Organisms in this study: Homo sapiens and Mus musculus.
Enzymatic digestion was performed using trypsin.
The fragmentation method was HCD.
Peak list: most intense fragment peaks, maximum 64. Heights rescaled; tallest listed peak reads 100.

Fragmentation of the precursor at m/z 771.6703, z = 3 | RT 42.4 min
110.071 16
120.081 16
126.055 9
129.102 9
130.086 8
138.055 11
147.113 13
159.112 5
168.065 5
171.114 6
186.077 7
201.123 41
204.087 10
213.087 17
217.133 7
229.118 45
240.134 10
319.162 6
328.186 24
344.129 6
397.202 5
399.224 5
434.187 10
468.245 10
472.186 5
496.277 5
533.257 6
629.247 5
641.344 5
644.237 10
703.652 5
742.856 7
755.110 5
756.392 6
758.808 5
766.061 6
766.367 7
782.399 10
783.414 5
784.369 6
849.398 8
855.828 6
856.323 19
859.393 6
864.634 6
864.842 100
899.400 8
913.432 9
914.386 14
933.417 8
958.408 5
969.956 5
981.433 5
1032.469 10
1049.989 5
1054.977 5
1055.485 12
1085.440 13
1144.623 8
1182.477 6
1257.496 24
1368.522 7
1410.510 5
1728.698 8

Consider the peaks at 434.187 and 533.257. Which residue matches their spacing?
The residue mass of valine (V) is 99.068, which matches the gap of 99.070.

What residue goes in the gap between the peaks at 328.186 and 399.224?
Observed 71.038, residue mass 71.037, matched to alanine (A).

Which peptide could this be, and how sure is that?
DLVASVPDMQGDGEDNHVDGDK, probability 0.99

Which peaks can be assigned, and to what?
  110.071 H immonium
  129.102 y1-H2O
  130.086 y1-NH3
  147.113 y1
  171.114 VA internal
  201.123 a2
  213.087 PD internal
  229.118 b2
  319.162 y3
  328.186 b3
  344.129 PDM internal
  399.224 b4
  434.187 y4
  468.245 b5-H2O
  472.186 PDMQ internal
  533.257 y5
  629.247 y12++
  644.237 PDMQGD internal
  758.808 y14++
  784.369 y7
  855.828 y16-H2O++
  856.323 y16-NH3++
  864.842 y16++
  899.400 y8
  914.386 y17++
  1085.440 y10
  1182.477 y11-H2O
  1257.496 y12
  1368.522 y13-NH3
  1728.698 y16